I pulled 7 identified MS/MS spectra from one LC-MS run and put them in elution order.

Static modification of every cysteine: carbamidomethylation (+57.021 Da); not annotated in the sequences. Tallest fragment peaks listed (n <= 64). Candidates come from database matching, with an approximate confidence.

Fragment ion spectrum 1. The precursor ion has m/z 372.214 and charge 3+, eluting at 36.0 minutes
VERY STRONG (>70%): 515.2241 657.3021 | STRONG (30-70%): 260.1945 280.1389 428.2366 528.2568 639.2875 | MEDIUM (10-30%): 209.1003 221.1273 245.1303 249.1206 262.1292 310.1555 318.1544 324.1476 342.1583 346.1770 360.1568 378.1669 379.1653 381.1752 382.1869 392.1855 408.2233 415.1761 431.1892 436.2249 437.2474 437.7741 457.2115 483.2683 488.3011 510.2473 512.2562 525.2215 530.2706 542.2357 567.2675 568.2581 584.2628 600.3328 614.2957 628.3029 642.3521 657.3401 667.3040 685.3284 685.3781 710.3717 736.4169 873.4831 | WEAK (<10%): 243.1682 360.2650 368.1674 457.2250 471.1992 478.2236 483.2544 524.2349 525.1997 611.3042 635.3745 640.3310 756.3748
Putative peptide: VAAHTFEVLK 0.90
Mods: none | Monoisotopic mass: 1113.6182 Da | Backbone bonds with an ion: 6 of 9
Peak labels:
mz,ion
260.1945,y2
428.2366,y7-H2O²⁺
873.4831,y7
736.4169,y6
437.2474,y7²⁺
488.3011,y4
243.1682,y2-NH3
635.3745,y5
756.3748,b7

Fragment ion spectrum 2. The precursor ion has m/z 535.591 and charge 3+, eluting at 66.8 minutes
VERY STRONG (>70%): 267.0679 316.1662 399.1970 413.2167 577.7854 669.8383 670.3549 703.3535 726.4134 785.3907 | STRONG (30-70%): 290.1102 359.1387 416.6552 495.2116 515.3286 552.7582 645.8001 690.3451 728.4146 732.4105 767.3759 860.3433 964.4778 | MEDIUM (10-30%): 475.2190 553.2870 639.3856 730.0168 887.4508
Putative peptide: AMLANM[Oxidation]ACSLIEHK 0.85
Mods: oxidation on M6 | Monoisotopic mass: 1603.7521 Da | Backbone bonds with an ion: 6 of 13
Peak labels:
mz,ion
413.2167,y3
316.1662,b3
726.4134,y6
552.7582,y9²⁺
767.3759,y13²⁺
639.3856,y5

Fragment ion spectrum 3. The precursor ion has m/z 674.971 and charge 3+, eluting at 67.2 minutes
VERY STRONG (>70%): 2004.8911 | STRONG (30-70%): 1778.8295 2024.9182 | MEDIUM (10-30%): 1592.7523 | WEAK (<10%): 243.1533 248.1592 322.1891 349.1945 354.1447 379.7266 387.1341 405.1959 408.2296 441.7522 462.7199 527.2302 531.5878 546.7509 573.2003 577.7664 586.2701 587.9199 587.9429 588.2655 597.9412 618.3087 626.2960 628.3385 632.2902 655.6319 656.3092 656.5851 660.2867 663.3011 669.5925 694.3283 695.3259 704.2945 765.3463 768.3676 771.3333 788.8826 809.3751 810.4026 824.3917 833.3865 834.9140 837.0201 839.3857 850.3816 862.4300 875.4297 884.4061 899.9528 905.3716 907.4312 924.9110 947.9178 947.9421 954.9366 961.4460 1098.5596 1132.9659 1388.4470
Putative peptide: EDWGWNHKFDLESMTK 0.90
Mods: none | Monoisotopic mass: 2021.8942 Da | Backbone bonds with an ion: 7 of 15
Peak labels:
mz,ion
1778.8295,y14
1592.7523,y13
768.3676,y12²⁺
527.2302,b8²⁺
531.5878,y13³⁺
618.3087,y10²⁺
248.1592,y2
1098.5596,y9

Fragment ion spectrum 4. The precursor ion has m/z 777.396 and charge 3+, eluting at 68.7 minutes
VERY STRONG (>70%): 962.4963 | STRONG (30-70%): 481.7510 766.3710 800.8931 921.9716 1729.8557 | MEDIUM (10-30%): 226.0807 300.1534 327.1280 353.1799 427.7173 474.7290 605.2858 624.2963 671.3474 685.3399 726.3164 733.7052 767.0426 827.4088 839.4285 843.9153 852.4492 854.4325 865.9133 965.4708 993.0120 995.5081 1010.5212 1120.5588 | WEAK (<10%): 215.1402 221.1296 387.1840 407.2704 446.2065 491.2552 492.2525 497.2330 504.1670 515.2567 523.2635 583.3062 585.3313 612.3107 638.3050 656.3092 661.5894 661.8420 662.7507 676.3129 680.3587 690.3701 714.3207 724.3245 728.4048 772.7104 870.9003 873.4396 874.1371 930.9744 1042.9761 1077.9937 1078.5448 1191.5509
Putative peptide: VNNNGIEIQLDGTPVQTENFK 0.90
Mods: none | Monoisotopic mass: 2329.1550 Da | Backbone bonds with an ion: 6 of 20
Peak labels:
mz,ion
962.4963,y8
481.7510,y8²⁺
766.3710,y6
854.4325,b8
965.4708,b9-NH3
1120.5588,y10
300.1534,GIE internal
993.0120,y18-H2O²⁺
638.3050,y5
387.1840,LDGT internal
724.3245,b7-NH3
523.2635,y9-H2O²⁺
612.3107,b6
1078.5448,b10-NH3

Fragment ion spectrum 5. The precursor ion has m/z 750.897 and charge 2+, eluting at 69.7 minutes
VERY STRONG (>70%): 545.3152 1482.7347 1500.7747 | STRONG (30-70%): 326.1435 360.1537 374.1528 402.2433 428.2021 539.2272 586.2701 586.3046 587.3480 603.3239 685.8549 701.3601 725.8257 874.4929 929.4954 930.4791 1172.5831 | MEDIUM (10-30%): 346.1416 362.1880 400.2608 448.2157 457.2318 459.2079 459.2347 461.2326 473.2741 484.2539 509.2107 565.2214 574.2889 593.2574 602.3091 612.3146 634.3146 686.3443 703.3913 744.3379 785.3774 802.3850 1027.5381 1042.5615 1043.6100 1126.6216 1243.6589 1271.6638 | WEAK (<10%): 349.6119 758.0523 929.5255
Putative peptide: VMDILNNVQLEGR 0.90
Mods: none | Monoisotopic mass: 1499.7766 Da | Backbone bonds with an ion: 6 of 12
Peak labels:
mz,ion
1500.7747,prec
929.4954,y8
701.3601,y12²⁺
459.2347,b4
686.3443,b6
457.2318,y4-NH3
1042.5615,y9
346.1416,b3
1027.5381,b9

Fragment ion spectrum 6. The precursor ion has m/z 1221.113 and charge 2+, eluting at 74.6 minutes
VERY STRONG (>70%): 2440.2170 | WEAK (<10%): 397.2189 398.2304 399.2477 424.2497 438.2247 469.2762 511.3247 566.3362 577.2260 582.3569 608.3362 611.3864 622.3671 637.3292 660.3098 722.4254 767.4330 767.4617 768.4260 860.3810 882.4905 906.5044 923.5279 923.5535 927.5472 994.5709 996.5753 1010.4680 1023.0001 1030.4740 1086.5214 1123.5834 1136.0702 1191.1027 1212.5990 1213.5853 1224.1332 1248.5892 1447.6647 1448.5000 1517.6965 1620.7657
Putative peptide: GNLIIAGQGVAPTSMGLSNDFSYK with an M+1 precursor 0.90
Mods: none | Monoisotopic mass: 2439.2104 Da | Backbone bonds with an ion: 7 of 23
Peak labels:
mz,ion
2440.2170,prec
994.5709,b11
860.3810,y7
511.3247,b5
906.5044,b10-NH3
923.5279,b10
582.3569,b6
1517.6965,y14
1030.4740,y9
622.3671,b7-NH3
767.4330,b8

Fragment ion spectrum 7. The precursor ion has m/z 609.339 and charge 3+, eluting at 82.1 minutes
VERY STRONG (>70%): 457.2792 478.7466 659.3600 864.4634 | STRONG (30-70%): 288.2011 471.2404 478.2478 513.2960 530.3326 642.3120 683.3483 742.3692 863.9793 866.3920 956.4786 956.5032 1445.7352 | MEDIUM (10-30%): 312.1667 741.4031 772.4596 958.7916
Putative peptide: VDVQREIDVIEEILR 0.90
Mods: none | Monoisotopic mass: 1824.9945 Da | Backbone bonds with an ion: 6 of 14
Peak labels:
mz,ion
659.3600,y5
478.7466,b8²⁺ M+1
478.2478,b8²⁺
863.9793,y14²⁺
530.3326,y4
288.2011,y2
513.2960,y4-NH3
772.4596,y6

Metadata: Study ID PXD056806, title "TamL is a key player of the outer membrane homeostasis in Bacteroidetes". The sample derives from Flavobacterium johnsoniae. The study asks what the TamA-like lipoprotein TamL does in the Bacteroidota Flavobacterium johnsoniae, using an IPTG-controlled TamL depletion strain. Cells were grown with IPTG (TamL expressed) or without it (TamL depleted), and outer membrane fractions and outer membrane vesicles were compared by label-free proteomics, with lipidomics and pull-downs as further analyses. Sample conditions: medium: CYE medium. The proteins underwent trypsin digestion. Acquisition instrument: timsTOF Pro.